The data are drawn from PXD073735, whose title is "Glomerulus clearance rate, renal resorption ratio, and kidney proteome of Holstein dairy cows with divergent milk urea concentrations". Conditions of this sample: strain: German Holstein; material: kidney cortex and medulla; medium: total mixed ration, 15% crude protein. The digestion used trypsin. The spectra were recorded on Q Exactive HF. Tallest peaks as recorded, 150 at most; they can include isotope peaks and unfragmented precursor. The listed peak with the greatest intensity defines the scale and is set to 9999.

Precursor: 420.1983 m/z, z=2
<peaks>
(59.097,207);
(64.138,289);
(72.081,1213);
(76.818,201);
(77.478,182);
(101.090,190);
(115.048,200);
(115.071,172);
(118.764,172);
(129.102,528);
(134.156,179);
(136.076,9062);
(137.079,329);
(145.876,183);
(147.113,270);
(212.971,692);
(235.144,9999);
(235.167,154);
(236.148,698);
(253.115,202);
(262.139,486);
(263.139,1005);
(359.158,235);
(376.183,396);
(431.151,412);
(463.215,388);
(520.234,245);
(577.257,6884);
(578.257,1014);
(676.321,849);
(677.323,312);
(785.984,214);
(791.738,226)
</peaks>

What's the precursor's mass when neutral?
(m/z − 1.00728) × 2 = 838.382 Da.

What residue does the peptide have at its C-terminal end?
K, lysine.

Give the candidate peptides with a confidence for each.
YVGGSNDK (99%)

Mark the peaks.
immonium V (72.081), y(1)-H2O (129.102), immonium Y (136.076), immonium Y isotope (137.079), y(1) (147.113), a(2) (235.144), a(2) isotope (236.148), y(2) (262.139), b(2) (263.139), y(3)-NH3 (359.158), y(3) (376.183), y(4) (463.215), y(5) (520.234), y(6) (577.257), y(6) isotope (578.257), y(7) (676.321), y(7) isotope (677.323)

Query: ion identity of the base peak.
m/z 235.144 represents a(2), namely the first 2 residues (YV), charge 1+, minus CO.